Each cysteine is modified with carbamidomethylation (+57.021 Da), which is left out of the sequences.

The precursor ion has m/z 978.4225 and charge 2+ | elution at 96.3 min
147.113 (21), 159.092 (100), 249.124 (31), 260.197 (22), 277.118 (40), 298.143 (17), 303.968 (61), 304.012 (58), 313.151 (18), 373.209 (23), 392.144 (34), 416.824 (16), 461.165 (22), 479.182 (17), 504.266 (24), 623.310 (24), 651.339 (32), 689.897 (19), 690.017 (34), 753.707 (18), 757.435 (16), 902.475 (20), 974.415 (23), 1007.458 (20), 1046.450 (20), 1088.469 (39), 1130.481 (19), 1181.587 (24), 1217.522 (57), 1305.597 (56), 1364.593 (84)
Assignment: FEDSLFENCYFEDIK
Estimated confidence: 0.99
Mods: only the fixed ones; Theoretical neutral mass: 1954.8295 Da; Error: +0.5 ppm; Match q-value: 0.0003; Protein's organism: Danio rerio; Stretches of unproven order: F1-E2, C9-Y10, E12-D13
Annotated peaks: y1 147.113, a2 249.124, y2 260.197, b2 277.118, b3 392.144, b4-H2O 461.165, b4 479.182, y4 504.266, y5 651.339, y7 974.415, y8 1088.469, y9 1217.522, y10 1364.593

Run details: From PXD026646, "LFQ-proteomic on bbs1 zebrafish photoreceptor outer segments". Source species: Danio rerio. Sample conditions: material: photoreceptor outer segments (retina); genotype: wild type sibling; time: adult, 5 months; extract: sucrose gradient enriched outer segments. The protein sample was treated with trypsin for digestion. Instrument and fragmentation method: Q Exactive HF, HCD.